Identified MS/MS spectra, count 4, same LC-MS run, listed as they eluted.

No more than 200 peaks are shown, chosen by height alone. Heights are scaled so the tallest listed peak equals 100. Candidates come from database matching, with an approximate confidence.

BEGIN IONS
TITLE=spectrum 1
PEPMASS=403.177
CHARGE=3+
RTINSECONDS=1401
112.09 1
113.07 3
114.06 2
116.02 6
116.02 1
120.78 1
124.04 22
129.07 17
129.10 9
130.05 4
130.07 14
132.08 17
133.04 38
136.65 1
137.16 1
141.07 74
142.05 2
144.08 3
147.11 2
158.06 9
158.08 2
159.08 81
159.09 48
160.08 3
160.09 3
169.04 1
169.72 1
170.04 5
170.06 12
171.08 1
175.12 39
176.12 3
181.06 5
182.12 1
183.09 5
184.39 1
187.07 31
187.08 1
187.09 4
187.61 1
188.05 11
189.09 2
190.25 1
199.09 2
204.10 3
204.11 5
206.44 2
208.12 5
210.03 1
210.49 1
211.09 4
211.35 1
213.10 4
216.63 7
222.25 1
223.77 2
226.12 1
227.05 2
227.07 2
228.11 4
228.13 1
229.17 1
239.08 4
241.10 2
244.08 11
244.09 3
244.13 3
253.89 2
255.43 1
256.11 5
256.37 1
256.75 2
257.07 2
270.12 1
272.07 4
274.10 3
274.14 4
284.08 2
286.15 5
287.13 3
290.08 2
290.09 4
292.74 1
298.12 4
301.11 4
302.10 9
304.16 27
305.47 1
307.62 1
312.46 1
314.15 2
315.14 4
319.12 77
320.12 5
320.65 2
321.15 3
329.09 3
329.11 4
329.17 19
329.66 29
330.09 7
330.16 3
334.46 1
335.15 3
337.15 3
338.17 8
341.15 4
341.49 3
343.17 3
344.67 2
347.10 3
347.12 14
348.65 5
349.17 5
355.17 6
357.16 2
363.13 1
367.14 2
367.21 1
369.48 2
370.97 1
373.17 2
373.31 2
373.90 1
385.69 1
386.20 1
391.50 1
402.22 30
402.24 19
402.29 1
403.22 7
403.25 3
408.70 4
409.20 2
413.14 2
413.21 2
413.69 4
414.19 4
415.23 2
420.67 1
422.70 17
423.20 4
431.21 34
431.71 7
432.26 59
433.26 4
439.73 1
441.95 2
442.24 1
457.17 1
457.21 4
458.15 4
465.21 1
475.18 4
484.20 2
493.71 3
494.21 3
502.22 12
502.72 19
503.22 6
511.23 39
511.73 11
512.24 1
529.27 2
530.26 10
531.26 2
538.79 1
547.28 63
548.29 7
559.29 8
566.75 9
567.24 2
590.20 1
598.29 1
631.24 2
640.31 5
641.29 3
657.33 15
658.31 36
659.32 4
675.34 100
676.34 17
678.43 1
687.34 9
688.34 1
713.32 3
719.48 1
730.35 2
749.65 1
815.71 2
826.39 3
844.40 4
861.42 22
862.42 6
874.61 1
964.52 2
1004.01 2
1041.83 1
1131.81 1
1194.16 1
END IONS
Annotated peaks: 175.12 y1 +R, 304.16 y2 +E, 432.26 y3 +K, 216.63 y3^2+, 547.28 y4 +D, 274.14 y4^2+, 675.34 y5 +Q, 338.17 y5^2+, 861.42 y6 +W, 431.21 y6^2+, 511.23 y7^2+ +C[+57.0215], 341.15 y7^3+, 187.07 b2 +GE, 347.10 b3 +C[+57.0215], 286.15 y2-H2O, 287.13 y2-NH3, 415.23 y3-NH3, 208.12 y3-NH3^2+, 529.27 y4-H2O, 530.26 y4-NH3, 657.33 y5-H2O, 658.31 y5-NH3, 329.17 y5-H2O^2+, 329.66 y5-NH3^2+, 844.40 y6-NH3, 422.70 y6-NH3^2+, 502.22 y7-H2O^2+, 502.72 y7-NH3^2+, 566.75 y8-H2O^2+, 329.09 b3-H2O, 159.08 a2, 244.09 QD internal, 244.13 DK internal, 272.07 EC[+57.0215]-H2O internal, 290.08 EC[+57.0215] internal, 315.14 WQ internal, 319.12 C[+57.0215]W-CO internal, 347.12 C[+57.0215]W internal, 373.17 DKE internal, 475.18 C[+57.0215]WQ internal, 590.20 C[+57.0215]WQD internal, 112.09 immonium R-NH3, 133.04 immonium C(cam), 159.09 immonium W, 160.08 a2 13C, 160.09 immonium W 13C, 176.12 y1 13C, 320.12 C[+57.0215]W-CO internal 13C, 330.16 y5-NH3^2+ 13C, 341.49 y7^3+ 13C, 423.20 y6-NH3^2+ 13C, 431.71 y6^2+ 13C, 433.26 y3 13C, 503.22 y7-NH3^2+ 13C, 511.73 y7^2+ 13C, 531.26 y4-NH3 13C, 548.29 y4 13C, 567.24 y8-H2O^2+ 13C, 659.32 y5-NH3 13C, 676.34 y5 13C, 862.42 y6 13C
Match: GEC[+57.0215]WQDKER, secure, 99%
Formula: C49H74N16O18S; Order not fixed by the main ion series: G1-E2

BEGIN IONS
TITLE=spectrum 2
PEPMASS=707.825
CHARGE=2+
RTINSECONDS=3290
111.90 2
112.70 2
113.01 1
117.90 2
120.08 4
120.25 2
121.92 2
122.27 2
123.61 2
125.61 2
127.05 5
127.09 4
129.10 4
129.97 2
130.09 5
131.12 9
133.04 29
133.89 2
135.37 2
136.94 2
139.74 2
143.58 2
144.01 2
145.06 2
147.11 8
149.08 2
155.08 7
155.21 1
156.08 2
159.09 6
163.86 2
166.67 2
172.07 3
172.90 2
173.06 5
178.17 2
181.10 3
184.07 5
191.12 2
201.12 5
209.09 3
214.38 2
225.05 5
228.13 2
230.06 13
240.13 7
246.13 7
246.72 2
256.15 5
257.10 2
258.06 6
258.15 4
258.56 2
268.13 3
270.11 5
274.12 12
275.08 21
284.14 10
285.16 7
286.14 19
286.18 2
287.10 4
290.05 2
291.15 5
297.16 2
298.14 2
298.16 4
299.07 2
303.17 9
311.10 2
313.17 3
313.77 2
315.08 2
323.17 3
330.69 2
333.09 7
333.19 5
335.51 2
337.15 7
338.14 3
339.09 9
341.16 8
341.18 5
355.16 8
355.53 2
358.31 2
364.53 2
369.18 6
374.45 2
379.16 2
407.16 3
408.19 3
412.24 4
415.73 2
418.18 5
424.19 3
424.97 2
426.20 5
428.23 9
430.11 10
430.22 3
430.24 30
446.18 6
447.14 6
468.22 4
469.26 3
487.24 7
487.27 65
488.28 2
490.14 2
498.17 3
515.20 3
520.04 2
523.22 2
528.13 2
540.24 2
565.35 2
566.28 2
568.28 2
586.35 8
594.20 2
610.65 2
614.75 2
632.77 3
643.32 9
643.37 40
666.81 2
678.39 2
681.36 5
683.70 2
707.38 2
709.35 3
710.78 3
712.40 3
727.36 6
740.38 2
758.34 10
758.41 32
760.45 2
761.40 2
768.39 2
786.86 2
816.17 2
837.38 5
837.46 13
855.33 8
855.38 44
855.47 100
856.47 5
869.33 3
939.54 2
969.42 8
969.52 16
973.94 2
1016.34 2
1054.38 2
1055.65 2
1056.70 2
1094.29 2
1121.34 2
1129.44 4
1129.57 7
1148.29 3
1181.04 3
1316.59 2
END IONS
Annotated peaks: 147.11 y1 +K, 333.19 y2 +W, 430.24 y3 +P, 487.27 y4 +G, 586.35 y5 +V, 643.37 y6 +G, 428.23 y8^2+ +PN[+0.9840], 173.06 b2 +GD, 286.14 b3 +L, 446.18 b4 +C[+57.0215], 129.10 y1-H2O, 130.09 y1-NH3, 412.24 y3-H2O, 268.13 b3-H2O, 145.06 a2, 258.15 a3, 418.18 a4, 133.04 immonium C(cam), 159.09 immonium W, 488.28 y4 13C
Match: GDLC[+57.0215]NPN[+0.9840]GVGPWK, probable, 90%; else GDLC[+57.0215]N[+0.9840]PNGVGPWK, outside chance, 5%
Formula: C61H91N17O20S; Order not fixed by the main ion series: G1-D2, P6-N7

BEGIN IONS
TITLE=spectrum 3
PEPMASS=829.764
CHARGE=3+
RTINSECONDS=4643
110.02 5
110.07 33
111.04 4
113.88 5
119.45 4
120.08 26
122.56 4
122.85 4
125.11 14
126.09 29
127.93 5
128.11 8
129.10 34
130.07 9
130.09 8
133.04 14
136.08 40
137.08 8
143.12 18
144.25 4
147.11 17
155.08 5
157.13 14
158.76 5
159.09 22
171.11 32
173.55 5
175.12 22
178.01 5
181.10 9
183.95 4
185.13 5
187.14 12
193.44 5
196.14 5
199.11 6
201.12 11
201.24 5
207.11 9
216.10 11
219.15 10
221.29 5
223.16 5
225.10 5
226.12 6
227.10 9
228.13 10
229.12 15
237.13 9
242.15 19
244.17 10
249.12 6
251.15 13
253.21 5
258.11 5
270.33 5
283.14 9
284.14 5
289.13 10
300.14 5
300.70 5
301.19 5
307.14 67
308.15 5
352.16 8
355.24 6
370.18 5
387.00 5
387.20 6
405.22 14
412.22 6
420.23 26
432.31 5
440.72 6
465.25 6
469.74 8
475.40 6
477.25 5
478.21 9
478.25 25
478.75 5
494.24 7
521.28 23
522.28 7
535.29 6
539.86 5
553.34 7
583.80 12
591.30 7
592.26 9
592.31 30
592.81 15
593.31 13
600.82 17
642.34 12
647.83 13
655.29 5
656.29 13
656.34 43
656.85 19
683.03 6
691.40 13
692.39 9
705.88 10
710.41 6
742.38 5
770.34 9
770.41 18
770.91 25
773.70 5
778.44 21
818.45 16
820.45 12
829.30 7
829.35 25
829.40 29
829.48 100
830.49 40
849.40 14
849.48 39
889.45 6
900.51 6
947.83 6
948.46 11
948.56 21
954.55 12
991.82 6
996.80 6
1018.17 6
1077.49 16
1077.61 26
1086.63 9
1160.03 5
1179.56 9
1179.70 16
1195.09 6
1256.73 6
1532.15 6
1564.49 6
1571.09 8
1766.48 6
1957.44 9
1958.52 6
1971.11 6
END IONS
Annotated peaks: 147.11 y1 +K, 307.14 y2 +C[+57.0215], 420.23 y3 +L, 521.28 y4 +T, 691.40 y6 +GL, 171.11 b1 +[+42.0106]-K, 242.15 b2 +A, 405.22 b3 +Y, 591.30 b4 +W, 478.25 b7^2+ +QVH, 592.31 b9^2+ +LD, 656.34 b10^2+ +Q, 705.88 b11^2+ +V, 129.10 y1-H2O, 130.09 y1-NH3, 289.13 y2-H2O, 387.20 b3-H2O, 469.74 b7-NH3^2+, 583.80 b9-NH3^2+, 143.12 a1, 216.10 ASG internal, 465.25 VHLD internal, 478.21 YWQ internal, 494.24 HLDQ internal, 110.07 immonium H, 133.04 immonium C(cam), 136.08 immonium Y, 159.09 immonium W, 137.08 immonium Y 13C, 308.15 y2 13C, 478.75 b7^2+ 13C, 522.28 y4 13C, 592.81 b9^2+ 13C, 593.31 b9^2+ 13C2, 656.85 b10^2+ 13C
Match: [+42.0106]-KAYWQVHLDQVEVASGLTLC[+57.0215]K, secure, 98%
Formula: C112H175N29O33S; Order not fixed by the main ion series: Q5-H7, L8-D9, E12-S15, G16-L17

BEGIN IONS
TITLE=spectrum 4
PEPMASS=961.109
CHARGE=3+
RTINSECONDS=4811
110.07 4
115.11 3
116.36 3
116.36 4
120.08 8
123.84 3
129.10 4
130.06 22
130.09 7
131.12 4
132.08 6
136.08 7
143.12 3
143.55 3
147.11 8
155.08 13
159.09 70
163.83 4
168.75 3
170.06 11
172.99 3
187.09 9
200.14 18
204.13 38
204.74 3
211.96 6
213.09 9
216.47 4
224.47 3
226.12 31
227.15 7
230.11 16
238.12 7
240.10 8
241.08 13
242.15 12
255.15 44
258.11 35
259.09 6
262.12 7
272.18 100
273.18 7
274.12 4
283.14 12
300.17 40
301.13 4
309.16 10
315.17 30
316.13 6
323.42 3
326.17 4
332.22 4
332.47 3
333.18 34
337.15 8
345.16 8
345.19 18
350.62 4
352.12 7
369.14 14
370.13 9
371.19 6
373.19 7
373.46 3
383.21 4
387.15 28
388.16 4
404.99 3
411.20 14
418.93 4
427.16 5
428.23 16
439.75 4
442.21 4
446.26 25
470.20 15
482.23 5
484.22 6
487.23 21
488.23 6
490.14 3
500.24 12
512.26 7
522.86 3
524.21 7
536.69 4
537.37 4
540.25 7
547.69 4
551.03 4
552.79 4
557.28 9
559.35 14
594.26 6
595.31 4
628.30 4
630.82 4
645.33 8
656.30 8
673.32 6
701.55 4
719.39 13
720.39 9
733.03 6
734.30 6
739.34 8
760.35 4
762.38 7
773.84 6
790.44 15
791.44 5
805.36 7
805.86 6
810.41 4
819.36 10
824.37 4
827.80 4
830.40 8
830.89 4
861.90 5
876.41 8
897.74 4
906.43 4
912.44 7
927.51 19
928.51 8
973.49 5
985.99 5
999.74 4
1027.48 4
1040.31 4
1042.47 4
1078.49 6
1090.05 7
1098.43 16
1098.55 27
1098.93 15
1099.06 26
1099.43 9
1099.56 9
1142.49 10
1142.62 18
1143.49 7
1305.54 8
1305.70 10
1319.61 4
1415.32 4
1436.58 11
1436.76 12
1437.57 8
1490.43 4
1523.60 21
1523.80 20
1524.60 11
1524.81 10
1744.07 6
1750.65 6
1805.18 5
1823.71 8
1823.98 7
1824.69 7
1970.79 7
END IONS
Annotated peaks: 147.11 y1 +K, 204.13 y2 +G, 333.18 y3 +E, 446.26 y4 +I, 300.17 b2 +WL, 428.23 b3 +Q, 129.10 y1-H2O, 130.09 y1-NH3, 315.17 y3-H2O, 411.20 b3-NH3, 272.18 a2, 226.12 PGA internal, 345.16 AC[+57.0215]L internal, 369.14 QEE-H2O internal, 371.19 LQE internal, 373.19 PGAF internal, 387.15 QEE internal, 388.16 NWS internal, 487.23 PGAFN internal, 110.07 immonium H, 120.08 immonium F, 136.08 immonium Y, 159.09 immonium W, 273.18 a2 13C, 488.23 PGAFN internal 13C
Match: WLQEEPGAFNWSMYSQHAC[+57.0215]LIEGK, probable, 90%
Formula: C130H185N33O38S2; Order not fixed by the main ion series: W1-L2, E4-L20

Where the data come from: Sampled organism(s): Homo sapiens. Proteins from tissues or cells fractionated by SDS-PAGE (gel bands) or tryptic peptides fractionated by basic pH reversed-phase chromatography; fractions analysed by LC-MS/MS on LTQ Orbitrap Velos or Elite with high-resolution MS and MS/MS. Experimental condition: clinical group: histologically normal; time: adult; material: adrenal gland; extract: SDS-PAGE gel protein fractionation; method: gel fractionation, LTQ Orbitrap Elite; fraction: 18. enzyme=trypsin. These are HCD spectra.